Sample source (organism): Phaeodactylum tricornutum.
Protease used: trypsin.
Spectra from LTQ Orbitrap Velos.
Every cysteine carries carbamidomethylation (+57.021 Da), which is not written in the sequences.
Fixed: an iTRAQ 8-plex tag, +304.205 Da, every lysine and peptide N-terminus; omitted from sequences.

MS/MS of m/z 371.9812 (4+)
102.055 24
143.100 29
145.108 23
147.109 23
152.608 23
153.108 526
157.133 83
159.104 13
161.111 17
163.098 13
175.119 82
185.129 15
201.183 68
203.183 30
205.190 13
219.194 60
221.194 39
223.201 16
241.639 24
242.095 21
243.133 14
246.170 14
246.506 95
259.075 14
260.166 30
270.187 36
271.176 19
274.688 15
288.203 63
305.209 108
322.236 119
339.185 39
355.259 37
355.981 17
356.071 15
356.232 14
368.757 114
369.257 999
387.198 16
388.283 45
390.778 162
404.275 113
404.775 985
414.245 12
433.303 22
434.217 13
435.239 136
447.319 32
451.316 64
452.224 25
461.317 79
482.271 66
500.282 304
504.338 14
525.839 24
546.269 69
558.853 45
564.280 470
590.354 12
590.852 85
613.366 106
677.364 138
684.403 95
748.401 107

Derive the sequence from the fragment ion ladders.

With a charge of 4+, the precursor at m/z 371.9812 amounts to 1483.896 Da as a neutral molecule.

Beginning at water plus a proton (19.018), read the y ions from the C-terminus:
y1 175.119: +156.101 = R
y2 288.203: +113.084 = L/I
y3 435.239: +147.036 = M(+15.99)
y4 564.280: +129.041 = E
y5 677.364: +113.084 = L/I
y6 748.401: +71.037 = A
Whole peptide (MH+) minus the last y ion: 736.50 = K(+304.21) with the terminal +304.21

Spectrum assigned to KAIEM(+15.99)IR (calc. 1483.901 Da). The mass differences alone cannot distinguish L from I.

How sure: very strong, 99%
Annotated peaks: immonium E = 102.055 | internal AI-CO = 157.133 | y1 = 175.119 | internal AI = 185.129 | internal IE = 243.133 | y2-NH3 = 271.176 | y2 = 288.203 | y5(2+) = 339.185 | prec-CH4SO(4+) = 355.981 | prec-CH4SO(4+) M+1 = 356.232 | b1(2+) = 369.257 | b2(2+) = 404.775 | y3 = 435.239 | b3(2+) = 461.317 | y4-CH4SO = 500.282 | b4(2+) = 525.839 | y4-H2O = 546.269 | y4 = 564.280 | b5-H2O(2+) = 590.354 | b5-NH3(2+) = 590.852 | y5-CH4SO = 613.366 | y5 = 677.364 | y6-CH4SO = 684.403 | y6 = 748.401